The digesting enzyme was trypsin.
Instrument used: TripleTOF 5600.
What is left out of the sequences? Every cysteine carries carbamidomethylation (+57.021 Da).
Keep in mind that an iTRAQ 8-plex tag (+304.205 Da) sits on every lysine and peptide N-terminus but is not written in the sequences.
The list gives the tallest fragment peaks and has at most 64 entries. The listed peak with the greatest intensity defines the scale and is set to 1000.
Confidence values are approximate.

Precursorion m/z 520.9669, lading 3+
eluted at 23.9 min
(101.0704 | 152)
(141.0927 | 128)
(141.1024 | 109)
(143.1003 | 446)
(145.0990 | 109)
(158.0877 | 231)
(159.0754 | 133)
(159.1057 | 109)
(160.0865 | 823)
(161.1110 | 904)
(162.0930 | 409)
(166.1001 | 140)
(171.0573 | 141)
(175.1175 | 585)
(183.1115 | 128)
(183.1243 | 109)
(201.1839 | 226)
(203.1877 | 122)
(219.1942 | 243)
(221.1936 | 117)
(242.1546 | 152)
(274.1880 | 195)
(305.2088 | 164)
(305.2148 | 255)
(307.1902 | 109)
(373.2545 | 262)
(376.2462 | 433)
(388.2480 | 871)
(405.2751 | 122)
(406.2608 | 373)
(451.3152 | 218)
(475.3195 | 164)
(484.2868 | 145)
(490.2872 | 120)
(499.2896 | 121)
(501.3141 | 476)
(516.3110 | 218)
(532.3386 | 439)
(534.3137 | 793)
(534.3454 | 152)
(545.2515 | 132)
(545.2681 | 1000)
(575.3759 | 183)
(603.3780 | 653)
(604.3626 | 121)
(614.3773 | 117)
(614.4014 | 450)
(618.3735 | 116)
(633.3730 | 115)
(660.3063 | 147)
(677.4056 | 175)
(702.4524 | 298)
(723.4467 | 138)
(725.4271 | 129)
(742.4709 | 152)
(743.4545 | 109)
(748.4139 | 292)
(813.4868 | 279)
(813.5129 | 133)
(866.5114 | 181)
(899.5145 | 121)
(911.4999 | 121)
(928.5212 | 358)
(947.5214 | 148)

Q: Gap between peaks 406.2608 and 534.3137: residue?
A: It works out to 128.0529, which fits glutamine (Q) (residue mass 128.0586).

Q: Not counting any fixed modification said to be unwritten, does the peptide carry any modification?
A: Nope.

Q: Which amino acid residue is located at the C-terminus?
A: Arginine, written R.

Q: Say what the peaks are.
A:
175.12 y_1 +R
274.19 y_2 +V
373.25 y_3 +V
501.31 y_4 +Q
614.40 y_5 +L
742.47 y_6 +Q
813.49 y_7 +A
928.52 y_8 +D
406.26 b_1 +T
534.31 b_2 +Q
748.41 b_4 +VD
947.52 b_6 +AQ
484.29 y_4-NH3
725.43 y_6-NH3
911.50 y_8-NH3
516.31 b_2-H2O
101.07 immonium Q
305.21 cleaved tag

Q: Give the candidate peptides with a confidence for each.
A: TQVDAQLQVVR - 0.99

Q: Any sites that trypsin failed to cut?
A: None were missed.

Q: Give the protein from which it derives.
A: E3 ubiquitin-protein ligase BRE1A (Rnf20, Q5DTM8), residues 791 to 801.

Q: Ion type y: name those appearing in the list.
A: y1, y2, y3, y4, y5, y6, y7 and y8.